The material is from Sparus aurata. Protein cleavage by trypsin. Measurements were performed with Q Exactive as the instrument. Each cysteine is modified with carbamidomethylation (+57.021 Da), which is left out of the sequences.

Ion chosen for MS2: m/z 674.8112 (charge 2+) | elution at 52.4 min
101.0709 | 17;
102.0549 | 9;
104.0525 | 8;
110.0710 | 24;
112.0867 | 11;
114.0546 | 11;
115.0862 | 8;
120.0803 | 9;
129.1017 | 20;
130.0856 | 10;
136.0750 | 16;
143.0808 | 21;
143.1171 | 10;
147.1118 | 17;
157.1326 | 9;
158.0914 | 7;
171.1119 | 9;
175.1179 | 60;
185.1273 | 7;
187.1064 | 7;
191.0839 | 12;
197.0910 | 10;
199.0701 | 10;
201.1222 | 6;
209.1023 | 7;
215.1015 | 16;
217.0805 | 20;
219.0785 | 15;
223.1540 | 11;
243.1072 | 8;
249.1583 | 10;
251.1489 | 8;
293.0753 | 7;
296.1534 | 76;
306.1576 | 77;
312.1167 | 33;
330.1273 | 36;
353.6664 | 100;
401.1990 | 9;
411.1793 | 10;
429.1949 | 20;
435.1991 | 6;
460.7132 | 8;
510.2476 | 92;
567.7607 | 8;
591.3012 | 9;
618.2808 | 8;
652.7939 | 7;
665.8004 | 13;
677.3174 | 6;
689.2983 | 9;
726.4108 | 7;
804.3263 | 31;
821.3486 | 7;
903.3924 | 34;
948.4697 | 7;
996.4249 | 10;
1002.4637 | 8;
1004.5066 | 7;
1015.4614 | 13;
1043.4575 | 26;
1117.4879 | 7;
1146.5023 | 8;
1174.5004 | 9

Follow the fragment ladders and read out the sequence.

Precursor m/z = 674.8112, charge = 2+, neutral mass = 1347.608 Da.

Stepping through the y ions from the C-terminus, beginning from water plus a proton (19.018):
y1 175.1179: +156.1001 = R
y2 306.1576: +131.0397 = M
y3 435.1991: +129.0415 = E
y4 591.3012: +156.1021 = R
y6 821.3486: +230.0474 = perhaps D + D
Last y ion to whole peptide (MH+): 527.27 = a gap that this step does not resolve

With a proton (1.007) as the starting point, the b ladder from the N-terminus reads:
b1 114.0546: +113.0473 = A with the terminal +42.01
b2 215.1015: +101.0469 = T
b3 330.1273: +115.0258 = D
b4 429.1949: +99.0676 = V
b ion 1043.4575: +614.2626 = a gap that this step does not resolve
b ion 1174.5004: +131.0429 = M
Remainder from the last b ion to MH+ minus water: 156.10 = R

The complement of y 821.3486 lies 99.08 from b 429.1949: V

Putting the steps together: (+42.01)-ATDVV[gap 230.0474]REMR. This is not a full sequence.

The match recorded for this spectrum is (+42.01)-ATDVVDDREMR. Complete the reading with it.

230.0474: DD, 230.054 by calculation
Calculated mass 1347.609 Da; observed 1347.608 Da.

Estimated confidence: secure
Peak labels: 102.0549 imm E | 104.0525 imm M | 112.0867 imm R-NH3 | 114.0546 b1 | 158.0914 y1-NH3 | 175.1179 y1 | 187.1064 a2 | 197.0910 b2-H2O | 199.0701 internal TD-H2O | 215.1015 b2 | 217.0805 internal TD | 306.1576 y2 | 312.1167 b3-H2O | 330.1273 b3 | 353.6664 y5 2+ | 401.1990 a4 | 411.1793 y6 2+ | 429.1949 b4 | 435.1991 y3 | 460.7132 y7 2+ | 510.2476 y8 2+ | 567.7607 y9 2+ | 591.3012 y4 | 618.2808 y10 2+ | 665.8004 prec-H2O 2+ | 689.2983 y5-NH3 | 804.3263 y6-NH3 | 821.3486 y6 | 903.3924 y7-NH3 | 1002.4637 y8-NH3 | 1015.4614 a9 | 1043.4575 b9 | 1117.4879 y9-NH3 | 1146.5023 a10 | 1174.5004 b10